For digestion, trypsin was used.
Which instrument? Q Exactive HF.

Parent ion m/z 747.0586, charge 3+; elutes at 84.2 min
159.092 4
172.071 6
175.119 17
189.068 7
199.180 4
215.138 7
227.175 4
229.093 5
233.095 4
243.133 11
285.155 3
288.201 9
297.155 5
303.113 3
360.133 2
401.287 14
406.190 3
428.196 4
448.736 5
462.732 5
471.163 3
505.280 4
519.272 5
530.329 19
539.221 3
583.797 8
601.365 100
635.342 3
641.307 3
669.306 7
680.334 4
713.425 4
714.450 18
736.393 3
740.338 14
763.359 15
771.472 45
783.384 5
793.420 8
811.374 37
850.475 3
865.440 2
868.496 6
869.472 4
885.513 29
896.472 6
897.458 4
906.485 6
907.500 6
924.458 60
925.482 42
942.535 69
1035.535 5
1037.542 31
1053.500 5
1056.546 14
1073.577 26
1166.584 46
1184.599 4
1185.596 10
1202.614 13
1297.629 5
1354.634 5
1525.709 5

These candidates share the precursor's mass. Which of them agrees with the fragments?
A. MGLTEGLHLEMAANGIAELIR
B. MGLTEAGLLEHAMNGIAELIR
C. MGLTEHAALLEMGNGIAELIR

(C)

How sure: 99%
What each peak is: 601.365 y5 | 942.535 y9 | 924.458 b9 | 1166.584 b11 | 771.472 y7 | 811.374 b8 | 1037.542 b10 | 885.513 y8 | 1073.577 y10 | 530.329 y4 | 714.450 y6 | 175.119 y1 | 763.359 b15^2+ | 401.287 y3 | 740.338 b7 | 1056.546 y10-NH3 | 1202.614 y11 | 243.133 internal-LE | 1185.596 y11-NH3 | 288.201 y2 | 583.797 b11^2+ | 189.068 b2 | 215.138 internal-LT | 669.306 b6 | 172.071 internal-GN | 1297.629 b12 | 462.732 b9^2+ | 229.093 internal-GNG | 519.272 b10^2+ | 783.384 a8 | 1525.709 b15 | 227.175 internal-LL | 1184.599 y11-H2O | 199.180 internal-LL-CO | 285.155 internal-NGI | 406.190 b8^2+ | 641.307 a6 | 303.113 internal-MGN | 360.133 internal-MGNG